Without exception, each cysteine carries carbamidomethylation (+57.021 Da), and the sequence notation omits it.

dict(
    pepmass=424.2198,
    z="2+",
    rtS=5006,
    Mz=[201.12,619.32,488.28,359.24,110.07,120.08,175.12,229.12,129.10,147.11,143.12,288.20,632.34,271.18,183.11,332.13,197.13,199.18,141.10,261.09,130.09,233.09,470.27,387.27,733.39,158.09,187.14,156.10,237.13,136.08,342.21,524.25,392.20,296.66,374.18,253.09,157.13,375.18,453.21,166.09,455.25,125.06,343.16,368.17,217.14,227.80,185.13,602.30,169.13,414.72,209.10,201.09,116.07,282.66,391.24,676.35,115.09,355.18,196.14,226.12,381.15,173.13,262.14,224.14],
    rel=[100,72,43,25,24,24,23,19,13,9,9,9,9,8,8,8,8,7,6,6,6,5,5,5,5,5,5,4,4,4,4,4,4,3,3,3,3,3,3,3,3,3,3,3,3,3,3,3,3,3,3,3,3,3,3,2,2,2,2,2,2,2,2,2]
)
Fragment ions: internal AI-CO = 157.13; y1-NH3 = 158.09; y1 = 175.12; internal AI = 185.13; internal EA = 201.09; a2 = 201.12; b2 = 229.12; internal ME-CO = 233.09; internal ME = 261.09; y2-NH3 = 271.18; y2 = 288.20; internal MEA = 332.13; y3-NH3 = 342.21; y3 = 359.24; y4-H2O = 470.27; y4 = 488.28; y5 = 619.32
Sequence: DLMEAIR
Assignment confidence: 99%
Modifications: none; Calculated monoisotopic mass: 846.4269 Da; Intensity explained: 59%; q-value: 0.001; Protein: Migration and invasion enhancer 1 (Mien1, Q9CQ86); Protein's organism: Mus musculus

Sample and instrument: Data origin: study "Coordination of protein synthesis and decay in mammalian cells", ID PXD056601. The material is from Mus musculus. The digesting enzyme was trypsin. Spectra were acquired by HCD fragmentation; the instrument was Orbitrap Exploris 480.